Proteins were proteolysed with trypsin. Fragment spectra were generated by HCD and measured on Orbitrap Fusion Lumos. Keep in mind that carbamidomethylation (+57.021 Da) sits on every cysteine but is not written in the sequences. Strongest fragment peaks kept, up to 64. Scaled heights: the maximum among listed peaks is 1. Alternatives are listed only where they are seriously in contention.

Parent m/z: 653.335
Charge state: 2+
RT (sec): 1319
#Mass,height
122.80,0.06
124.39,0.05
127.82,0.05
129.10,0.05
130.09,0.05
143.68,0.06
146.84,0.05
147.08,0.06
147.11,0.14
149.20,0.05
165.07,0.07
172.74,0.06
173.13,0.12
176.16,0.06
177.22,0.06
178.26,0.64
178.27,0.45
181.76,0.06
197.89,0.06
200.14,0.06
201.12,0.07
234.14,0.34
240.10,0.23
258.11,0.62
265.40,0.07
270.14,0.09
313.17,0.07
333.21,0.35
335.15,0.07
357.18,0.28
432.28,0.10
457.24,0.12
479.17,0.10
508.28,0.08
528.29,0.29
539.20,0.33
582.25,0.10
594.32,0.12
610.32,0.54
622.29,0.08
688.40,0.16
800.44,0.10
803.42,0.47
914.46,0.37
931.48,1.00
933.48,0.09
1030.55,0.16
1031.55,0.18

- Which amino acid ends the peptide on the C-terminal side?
  Lysine, i.e. K.

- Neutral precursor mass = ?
  With 1.00728 as the proton mass, (m/z − 1.00728) × 2 = 1304.655 Da.

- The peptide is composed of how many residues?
  It has 12 residues.

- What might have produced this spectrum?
  #1 SSTVQDQQVVSK 99%

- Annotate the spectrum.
  129.10 [y1-H2O], 130.09 [y1-NH3], 147.08 [a2], 147.11 [y1], 173.13 [internal TV-CO], 201.12 [internal TV], 234.14 [y2], 258.11 [b3-H2O], 333.21 [y3], 357.18 [b4-H2O], 432.28 [y4], 457.24 [y8-H2O 2+], 688.40 [y6], 803.42 [y7], 914.46 [y8-NH3], 931.48 [y8], 1030.55 [y9], 1031.55 [y9 isotope]